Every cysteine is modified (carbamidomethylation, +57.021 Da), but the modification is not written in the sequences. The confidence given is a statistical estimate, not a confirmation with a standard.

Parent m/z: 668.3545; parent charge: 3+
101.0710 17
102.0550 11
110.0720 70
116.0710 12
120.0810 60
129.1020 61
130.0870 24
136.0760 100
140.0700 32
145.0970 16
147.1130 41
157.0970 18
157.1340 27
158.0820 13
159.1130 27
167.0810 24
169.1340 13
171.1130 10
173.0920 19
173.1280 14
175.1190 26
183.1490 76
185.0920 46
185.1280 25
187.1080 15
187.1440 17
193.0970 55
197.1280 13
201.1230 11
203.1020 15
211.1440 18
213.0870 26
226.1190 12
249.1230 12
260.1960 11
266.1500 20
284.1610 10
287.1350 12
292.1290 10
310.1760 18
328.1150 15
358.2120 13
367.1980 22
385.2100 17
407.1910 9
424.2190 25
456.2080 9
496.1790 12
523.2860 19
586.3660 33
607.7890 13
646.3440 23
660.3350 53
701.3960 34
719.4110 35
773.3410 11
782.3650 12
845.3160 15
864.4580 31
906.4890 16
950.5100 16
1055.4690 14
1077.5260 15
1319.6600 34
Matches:
1. VSPSVTIPDDKYD[Methyl]ALVNR, 20%
2. VSPSVTIPDDKYDALVNR[Methyl], 5%
Precursor neutral mass: 2002.042 Da
Assigned peaks for the first candidate: 136.0760 = Imm-Y, 660.3350 = y11^2+, 1319.6600 = y11, 701.3960 = y6, 864.4580 = y7, 159.1130 = a2, 175.1190 = y1, 424.2190 = y7-NH3^2+, 266.1500 = b3-H2O, 385.2100 = internal-PSVT, 187.1080 = b2, 328.1150 = internal-PDD, 284.1610 = b3, 456.2080 = internal-PDDK, 407.1910 = internal-DKY

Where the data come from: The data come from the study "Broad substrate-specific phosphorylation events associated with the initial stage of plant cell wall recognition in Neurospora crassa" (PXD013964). Sample organism: Neurospora crassa. Conditions of this sample: strain: FGSC 2489; genotype: wild type; medium: Vogel's salts, pre-grown on 2% sucrose; treatment: glucomannodextrins; dose: 2 mM; time: 2 minute. The protease here was trypsin. The mass spectrometer was Q Exactive.